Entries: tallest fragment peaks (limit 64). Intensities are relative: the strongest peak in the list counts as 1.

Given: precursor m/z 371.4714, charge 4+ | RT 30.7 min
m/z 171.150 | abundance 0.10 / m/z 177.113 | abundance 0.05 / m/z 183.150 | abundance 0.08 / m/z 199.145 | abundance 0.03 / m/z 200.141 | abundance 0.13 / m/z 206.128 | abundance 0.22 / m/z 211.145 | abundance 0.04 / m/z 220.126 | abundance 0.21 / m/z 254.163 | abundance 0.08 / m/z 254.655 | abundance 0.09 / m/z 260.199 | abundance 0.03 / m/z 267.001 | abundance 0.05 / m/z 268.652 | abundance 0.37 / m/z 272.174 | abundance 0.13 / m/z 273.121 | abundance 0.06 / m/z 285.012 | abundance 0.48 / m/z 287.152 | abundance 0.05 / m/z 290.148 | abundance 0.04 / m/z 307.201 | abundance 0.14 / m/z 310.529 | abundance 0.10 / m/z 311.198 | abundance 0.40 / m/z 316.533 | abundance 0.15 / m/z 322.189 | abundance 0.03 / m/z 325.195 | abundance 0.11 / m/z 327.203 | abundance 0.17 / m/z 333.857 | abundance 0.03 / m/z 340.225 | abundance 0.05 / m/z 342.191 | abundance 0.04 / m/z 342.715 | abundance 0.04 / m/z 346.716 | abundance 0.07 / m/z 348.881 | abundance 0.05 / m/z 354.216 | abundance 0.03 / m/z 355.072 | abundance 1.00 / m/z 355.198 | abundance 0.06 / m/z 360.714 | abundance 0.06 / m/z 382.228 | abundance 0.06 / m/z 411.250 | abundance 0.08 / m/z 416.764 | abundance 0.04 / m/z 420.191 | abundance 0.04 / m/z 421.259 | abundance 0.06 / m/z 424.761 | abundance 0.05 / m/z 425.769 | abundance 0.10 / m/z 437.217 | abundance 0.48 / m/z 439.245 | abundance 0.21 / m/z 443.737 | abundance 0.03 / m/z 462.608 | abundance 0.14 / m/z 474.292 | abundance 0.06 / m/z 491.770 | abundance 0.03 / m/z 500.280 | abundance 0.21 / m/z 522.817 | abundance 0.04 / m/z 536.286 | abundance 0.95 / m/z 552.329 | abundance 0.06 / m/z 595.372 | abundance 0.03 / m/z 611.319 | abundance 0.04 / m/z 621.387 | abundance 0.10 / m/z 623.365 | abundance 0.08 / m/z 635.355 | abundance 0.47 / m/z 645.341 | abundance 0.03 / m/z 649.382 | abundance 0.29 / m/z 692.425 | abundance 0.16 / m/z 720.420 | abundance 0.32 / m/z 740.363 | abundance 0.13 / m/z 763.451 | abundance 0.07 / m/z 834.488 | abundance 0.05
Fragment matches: y2+ +RD (290.148), y3+ +F (437.217), y4+ +V (536.286), y5+ +V (635.355), y6+ +K (763.451), y6++ (382.228), y7+ +A (834.488), y9++ +PL (522.817), y9+++ (348.881), y13+++ (462.608), b5+ (439.245), b5++ (220.126), b6++ +P (268.652), b7+ +L (649.382), b7++ (325.195), b8+ +A (720.420), b8++ (360.714), b9++ +K (424.761), b10++ +V (474.292), b10+++ (316.533), y2-NH3+ (273.121), y3-NH3+ (420.191), a5+ (411.250), a7+ (621.387), a8+ (692.425), int VV-CO (171.150), int PL-CO (183.150), int VV (199.145), int AK (200.141), int PL (211.145), int GRGA (342.191)
Proposed peptide: PGRGAPLAKVVFRD
Certainty: almost certain, 99%
Molecular formula: C67H111N21O17
Theoretical neutral mass: 1481.8467 Da
Error: +6.6 ppm
Intensity explained: 55%
Bonds covered: 9 of 13
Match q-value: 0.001
Protein: Large ribosomal subunit protein uL2 (RPL8, P62917)
Measured neutral mass: 1481.856 Da
Order not fixed by the main ion series: G2-A5, R13-D14

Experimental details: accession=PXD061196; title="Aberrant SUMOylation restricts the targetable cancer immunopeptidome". This sample is of Homo sapiens origin. Conditions of this sample: strain: Karpas-1106P; material: cells (cell line); health: primary mediastinal large B-cell lymphoma; extract: HLA class-I bound peptides (W6/32 immunopurification). Data were acquired on peptides that had not been treated with a protease. Mass spectrometer: Q Exactive. Fragmentation method: HCD.